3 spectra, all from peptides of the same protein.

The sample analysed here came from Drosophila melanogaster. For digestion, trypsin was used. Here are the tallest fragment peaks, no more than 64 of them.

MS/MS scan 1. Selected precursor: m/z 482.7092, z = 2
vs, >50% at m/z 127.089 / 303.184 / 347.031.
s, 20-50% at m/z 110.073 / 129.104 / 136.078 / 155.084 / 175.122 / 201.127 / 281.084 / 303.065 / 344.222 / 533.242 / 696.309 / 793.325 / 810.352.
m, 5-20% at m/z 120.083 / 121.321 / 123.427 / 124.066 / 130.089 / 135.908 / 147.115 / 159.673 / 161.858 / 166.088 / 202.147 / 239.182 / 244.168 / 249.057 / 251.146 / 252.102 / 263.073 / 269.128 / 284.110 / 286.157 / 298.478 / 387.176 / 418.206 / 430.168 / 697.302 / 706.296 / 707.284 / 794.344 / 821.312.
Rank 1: GPNYDDQR
Certainty: almost certain
Identified fragments:
a_2 127.089
Y immonium 136.078
b_2 155.084
y_1 175.122
b_3-NH3 252.102
b_3 269.128
y_2-NH3 286.157
y_2 303.184
y_3 418.206
y_4 533.242
y_5 696.309
y_6-NH3 793.325
y_6 810.352

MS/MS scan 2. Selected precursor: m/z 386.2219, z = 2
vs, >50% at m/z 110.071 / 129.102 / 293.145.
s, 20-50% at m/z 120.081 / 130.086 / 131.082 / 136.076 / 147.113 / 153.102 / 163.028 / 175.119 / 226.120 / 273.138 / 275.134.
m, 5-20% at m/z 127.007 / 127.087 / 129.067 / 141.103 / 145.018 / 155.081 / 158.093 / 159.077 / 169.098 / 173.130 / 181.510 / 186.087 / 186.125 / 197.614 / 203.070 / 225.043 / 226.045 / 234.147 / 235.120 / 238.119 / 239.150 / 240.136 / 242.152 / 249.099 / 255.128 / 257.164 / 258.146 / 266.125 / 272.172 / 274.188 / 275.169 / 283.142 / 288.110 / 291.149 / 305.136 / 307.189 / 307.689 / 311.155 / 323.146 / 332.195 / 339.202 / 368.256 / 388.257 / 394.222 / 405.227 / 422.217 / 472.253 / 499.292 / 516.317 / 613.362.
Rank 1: TGPQLQK
Certainty: almost certain
Identified fragments:
y_1-H2O 129.102
y_1-NH3 130.086
a_2 131.082
y_1 147.113
b_2 159.077
b_3-H2O 238.119
y_2-H2O 257.164
y_2-NH3 258.146
y_2 275.169
y_5++ 307.189
y_3 388.257
y_4-NH3 499.292
y_4 516.317
y_5 613.362

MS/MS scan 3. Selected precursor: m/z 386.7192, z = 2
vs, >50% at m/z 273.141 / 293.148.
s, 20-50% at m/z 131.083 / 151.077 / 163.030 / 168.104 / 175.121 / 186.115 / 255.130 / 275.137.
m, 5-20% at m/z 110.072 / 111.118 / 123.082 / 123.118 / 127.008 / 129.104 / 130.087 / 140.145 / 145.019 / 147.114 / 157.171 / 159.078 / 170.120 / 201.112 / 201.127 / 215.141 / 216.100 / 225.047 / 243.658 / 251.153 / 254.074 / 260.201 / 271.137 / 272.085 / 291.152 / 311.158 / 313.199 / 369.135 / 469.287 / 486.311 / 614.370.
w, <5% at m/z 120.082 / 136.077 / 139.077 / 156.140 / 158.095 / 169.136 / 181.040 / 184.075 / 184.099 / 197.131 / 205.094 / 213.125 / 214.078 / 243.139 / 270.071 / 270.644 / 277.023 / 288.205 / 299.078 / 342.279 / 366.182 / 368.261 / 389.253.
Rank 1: SAGAPTLR
Certainty: almost certain
Identified fragments:
a_2 131.083
y_1-NH3 158.095
b_2 159.078
y_1 175.121
b_3 216.100
y_4++ 243.658
y_2 288.205
b_5-H2O 366.182
y_3 389.253
y_4-NH3 469.287
y_4 486.311
y_6 614.370

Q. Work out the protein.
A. LD23647p (Dmel\CG5787, Q9VK59).

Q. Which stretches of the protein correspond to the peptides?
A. GPNYDDQR (259-266), SAGAPTLR (499-506), TGPQLQK (603-609).

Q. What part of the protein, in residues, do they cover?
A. 2%, that is 23 of 950 residues.